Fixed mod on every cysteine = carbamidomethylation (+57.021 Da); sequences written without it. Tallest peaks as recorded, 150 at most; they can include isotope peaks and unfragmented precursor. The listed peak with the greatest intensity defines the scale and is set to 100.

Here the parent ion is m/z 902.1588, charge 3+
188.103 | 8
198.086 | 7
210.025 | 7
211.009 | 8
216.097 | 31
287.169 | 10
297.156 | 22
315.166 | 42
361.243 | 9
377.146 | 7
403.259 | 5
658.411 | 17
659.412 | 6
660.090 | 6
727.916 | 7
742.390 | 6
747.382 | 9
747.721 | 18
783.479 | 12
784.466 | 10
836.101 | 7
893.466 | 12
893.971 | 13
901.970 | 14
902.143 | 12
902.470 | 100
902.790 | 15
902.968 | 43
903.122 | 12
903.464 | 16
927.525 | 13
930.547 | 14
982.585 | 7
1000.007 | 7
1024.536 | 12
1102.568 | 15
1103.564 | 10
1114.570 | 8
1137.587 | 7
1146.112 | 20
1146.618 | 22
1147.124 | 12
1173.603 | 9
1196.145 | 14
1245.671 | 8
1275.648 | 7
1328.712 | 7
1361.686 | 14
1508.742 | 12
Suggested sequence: NTVVPTKKSQIFSTASDNQPTVTIK - strong
Mods: none; Elemental formula: C118H198N32O40; Share of listed intensity explained: 37%; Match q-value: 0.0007; Precursor neutral mass: 2703.455 Da; Order not fixed by the main ion series: N1-T2, P5-I11, S13-T14, S16-Q19, P20-V22, T23-K25
Fragment ions: 361.243 is y(3); 658.411 is y(6); 1102.568 is y(10); 1173.603 is y(11); 1361.686 is y(13); 1508.742 is y(14); 1146.112 is y(21)++; 216.097 is b(2); 315.166 is b(3); 198.086 is b(2)-H2O; 297.156 is b(3)-H2O; 188.103 is a(2); 287.169 is a(3); 659.412 is y(6) isotope; 1103.564 is y(10) isotope; 1146.618 is y(21)++ isotope; 1147.124 is y(21)++ 2nd isotope

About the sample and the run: Species in the dataset: Homo sapiens and Mus musculus. Digest: trypsin. Data acquired on Q Exactive.